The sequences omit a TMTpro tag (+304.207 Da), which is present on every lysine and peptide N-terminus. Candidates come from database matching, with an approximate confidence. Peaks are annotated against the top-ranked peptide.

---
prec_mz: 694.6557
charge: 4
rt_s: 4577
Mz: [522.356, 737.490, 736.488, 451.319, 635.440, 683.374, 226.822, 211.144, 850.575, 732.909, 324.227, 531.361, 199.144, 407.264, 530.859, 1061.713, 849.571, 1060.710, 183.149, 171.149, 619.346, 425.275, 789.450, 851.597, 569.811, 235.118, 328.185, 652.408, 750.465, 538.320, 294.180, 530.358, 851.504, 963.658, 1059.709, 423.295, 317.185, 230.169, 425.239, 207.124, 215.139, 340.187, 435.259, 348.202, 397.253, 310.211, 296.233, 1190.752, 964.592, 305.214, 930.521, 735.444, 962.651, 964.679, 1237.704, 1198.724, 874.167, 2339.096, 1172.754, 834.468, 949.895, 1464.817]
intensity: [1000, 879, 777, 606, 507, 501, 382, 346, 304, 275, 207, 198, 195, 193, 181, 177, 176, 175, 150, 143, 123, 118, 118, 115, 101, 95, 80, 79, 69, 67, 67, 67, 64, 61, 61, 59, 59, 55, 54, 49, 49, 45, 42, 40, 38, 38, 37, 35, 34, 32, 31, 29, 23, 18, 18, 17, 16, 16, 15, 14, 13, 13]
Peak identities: 451.319 y1 | 635.440 y3 | 750.465 y4 | 964.592 y6 | 317.185 b3^2 | 569.811 b8^2 | 619.346 b9^2 | 683.374 b10^2 | 1464.817 b11 | 732.909 b11^2 | 789.450 b12^2 | 310.211 int(VIP) | 348.202 int(IPH) | 305.214 tag ion
Leading candidate: RGDYLGATVQVIPHITN[Deamidated]AIK
Certainty: high
Runners-up: none in contention
Mods: deamidation on N17; Precursor error: -0.1 ppm; Bond coverage: 10 of 19; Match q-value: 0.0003; Observed mass: 2774.594 Da; Order not fixed by the main ion series: R1-D3, Y4-T8, P13-H14, I15-T16, A18-I19

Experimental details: The proteins underwent trypsin digestion. Spectrometer: Orbitrap Fusion Lumos.